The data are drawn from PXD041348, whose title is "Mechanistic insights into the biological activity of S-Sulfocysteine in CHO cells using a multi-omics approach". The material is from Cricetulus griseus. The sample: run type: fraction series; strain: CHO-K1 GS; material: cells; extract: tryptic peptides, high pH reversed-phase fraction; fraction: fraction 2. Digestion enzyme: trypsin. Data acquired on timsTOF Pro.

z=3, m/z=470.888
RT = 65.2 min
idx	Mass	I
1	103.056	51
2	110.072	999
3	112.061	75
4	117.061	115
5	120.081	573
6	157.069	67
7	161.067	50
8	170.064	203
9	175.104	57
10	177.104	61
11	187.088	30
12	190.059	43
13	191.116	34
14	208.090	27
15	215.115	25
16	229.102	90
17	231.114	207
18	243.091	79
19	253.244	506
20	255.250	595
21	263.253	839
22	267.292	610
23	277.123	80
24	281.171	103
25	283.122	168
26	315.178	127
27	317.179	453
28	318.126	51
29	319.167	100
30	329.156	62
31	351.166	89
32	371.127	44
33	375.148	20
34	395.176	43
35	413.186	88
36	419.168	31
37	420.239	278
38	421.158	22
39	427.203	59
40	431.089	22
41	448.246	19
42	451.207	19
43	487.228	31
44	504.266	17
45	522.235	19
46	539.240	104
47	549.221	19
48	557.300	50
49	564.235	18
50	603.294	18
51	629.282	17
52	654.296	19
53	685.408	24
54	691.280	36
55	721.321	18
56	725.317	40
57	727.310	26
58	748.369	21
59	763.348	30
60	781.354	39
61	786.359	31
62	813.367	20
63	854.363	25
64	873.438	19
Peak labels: y4 (539.240) | y5 (725.317) | y6 (854.363) | b1 (420.239) | b2 (557.300) | y2-NH3 (318.126) | y6-NH3++ (419.168) | immonium H (110.072) | immonium F (120.081)
Call: [+304.2071]-DHEWGFC[+57.0215]R, highly likely, 95%
Mods: a TMTpro tag on the N-terminus and carbamidomethylation on C7; Theoretical neutral mass: 1409.6471 Da; Intensity explained: 27%; Bonds covered: 4 of 7; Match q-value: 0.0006; From protein: Cation-independent mannose-6-phosphate receptor (Igf2r, A0A8C2MX50); Position in protein: 1937-1944; Protein's organism: Cricetulus griseus; Measured neutral mass: 1409.642 Da; Order taken from the database: G5-R8